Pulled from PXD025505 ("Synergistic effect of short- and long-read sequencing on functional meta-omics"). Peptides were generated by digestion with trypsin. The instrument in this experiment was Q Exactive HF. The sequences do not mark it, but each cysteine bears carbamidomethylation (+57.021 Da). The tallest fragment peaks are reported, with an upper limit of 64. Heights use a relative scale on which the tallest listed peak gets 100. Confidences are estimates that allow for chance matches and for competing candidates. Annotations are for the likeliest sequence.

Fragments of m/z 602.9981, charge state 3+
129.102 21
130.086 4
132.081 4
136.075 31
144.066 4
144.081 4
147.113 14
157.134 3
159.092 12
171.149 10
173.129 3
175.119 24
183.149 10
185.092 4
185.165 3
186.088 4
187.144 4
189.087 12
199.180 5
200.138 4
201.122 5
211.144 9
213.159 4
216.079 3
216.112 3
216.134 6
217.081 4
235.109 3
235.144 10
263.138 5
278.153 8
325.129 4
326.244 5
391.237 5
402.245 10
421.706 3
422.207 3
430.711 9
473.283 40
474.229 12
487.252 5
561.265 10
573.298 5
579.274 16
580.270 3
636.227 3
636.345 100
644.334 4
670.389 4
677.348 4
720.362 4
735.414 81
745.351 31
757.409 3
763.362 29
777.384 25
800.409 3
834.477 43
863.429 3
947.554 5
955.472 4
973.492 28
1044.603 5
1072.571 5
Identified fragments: y1 +R at 175.119 | y3 +NI at 402.245 | y4 +A at 473.283 | y5 +Y at 636.345 | y6 +V at 735.414 | y7 +V at 834.477 | y8 +L at 947.554 | y9 +P at 1044.603 | b2 +DT at 217.081 | b5 +SKF at 579.274 | b7 +PS at 763.362 | b8++ +P at 430.711 | b9 +L at 973.492 | b9++ at 487.252 | b10 +V at 1072.571 | b5-H2O at 561.265 | b7-H2O at 745.351 | b8-H2O++ at 421.706 | b9-H2O at 955.472 | a2 at 189.087 | int PL-CO at 183.149 | int PS at 185.092 | int LV-CO at 185.165 | int AN at 186.088 | int PL at 211.144 | int LV at 213.159 | int SK at 216.134 | int YA at 235.109 | int VY-CO at 235.144 | int VY at 263.138 | immonium Y at 136.075 | b8-H2O++ isotope at 422.207
Likeliest peptide: DTSKFPSPLVVYANIR
Certainty: confident
Modifications: none
Theoretical neutral mass: 1805.9676 Da
Precursor mass error: +2.7 ppm
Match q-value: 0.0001
Measured neutral mass: 1805.972 Da
Stretches of unproven order: D1-T2, S3-F5, P6-S7, N14-I15